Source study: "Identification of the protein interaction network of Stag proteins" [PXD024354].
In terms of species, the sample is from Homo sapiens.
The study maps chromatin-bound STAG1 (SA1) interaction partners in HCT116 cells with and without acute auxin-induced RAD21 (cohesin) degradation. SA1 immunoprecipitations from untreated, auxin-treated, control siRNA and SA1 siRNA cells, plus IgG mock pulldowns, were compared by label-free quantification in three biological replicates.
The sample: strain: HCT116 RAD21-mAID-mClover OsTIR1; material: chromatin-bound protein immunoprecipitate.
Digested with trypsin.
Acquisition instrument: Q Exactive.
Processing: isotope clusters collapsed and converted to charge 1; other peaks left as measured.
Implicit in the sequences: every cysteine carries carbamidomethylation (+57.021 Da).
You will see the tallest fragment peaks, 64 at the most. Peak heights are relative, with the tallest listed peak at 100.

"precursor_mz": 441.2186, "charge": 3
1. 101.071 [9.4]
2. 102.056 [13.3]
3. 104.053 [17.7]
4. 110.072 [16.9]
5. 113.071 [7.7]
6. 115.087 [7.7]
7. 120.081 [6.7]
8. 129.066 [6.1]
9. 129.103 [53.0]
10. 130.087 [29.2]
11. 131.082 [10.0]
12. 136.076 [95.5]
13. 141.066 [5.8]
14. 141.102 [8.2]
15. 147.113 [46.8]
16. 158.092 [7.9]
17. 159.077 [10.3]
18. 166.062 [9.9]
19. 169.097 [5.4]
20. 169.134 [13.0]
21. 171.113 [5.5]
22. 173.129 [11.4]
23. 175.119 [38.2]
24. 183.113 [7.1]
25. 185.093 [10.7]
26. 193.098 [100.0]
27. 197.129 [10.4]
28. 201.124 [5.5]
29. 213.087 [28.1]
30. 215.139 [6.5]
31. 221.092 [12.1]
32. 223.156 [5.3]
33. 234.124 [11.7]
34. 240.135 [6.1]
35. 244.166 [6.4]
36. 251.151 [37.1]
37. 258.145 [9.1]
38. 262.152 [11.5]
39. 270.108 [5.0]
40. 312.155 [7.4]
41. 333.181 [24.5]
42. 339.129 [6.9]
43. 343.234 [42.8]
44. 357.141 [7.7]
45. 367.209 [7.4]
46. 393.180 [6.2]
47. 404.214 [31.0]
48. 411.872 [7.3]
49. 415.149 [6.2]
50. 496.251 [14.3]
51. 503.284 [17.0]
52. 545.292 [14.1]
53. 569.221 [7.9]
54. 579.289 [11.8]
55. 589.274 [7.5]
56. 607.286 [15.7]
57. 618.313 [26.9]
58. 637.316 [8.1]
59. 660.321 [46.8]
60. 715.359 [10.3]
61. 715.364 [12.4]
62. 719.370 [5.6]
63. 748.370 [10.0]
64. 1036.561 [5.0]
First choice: LHPDGSPDVAGEK
Match probability: 99%
Other possibilities: none in contention
Chemical formula: C56H88N16O21
Calculated monoisotopic mass: 1320.6310 Da
Precursor error: +2.2 ppm
Cleavages seen: 7 of 12
From protein: Treslin (TICRR, Q7Z2Z1)
Residues: 594-606
Residues the ladder does not order: L1-H2, P3-S6, G11-E12
Explained peaks:
| m/z | ion |
|---|---|
| 147.113 | y1 |
| 333.181 | y3 |
| 404.214 | y4 |
| 503.284 | y5 |
| 618.313 | y6 |
| 715.364 | y7 |
| 251.151 | b2 |
| 607.286 | b6 |
| 129.103 | y1-H2O |
| 130.087 | y1-NH3 |
| 258.145 | y2-H2O |
| 589.274 | b6-H2O |
| 223.156 | a2 |
| 579.289 | a6 |
| 270.108 | internal PDG |
| 312.155 | internal PDV |
| 357.141 | internal PDGS |
| 569.221 | internal PDGSPD |
| 102.056 | imm E |
| 110.072 | imm H |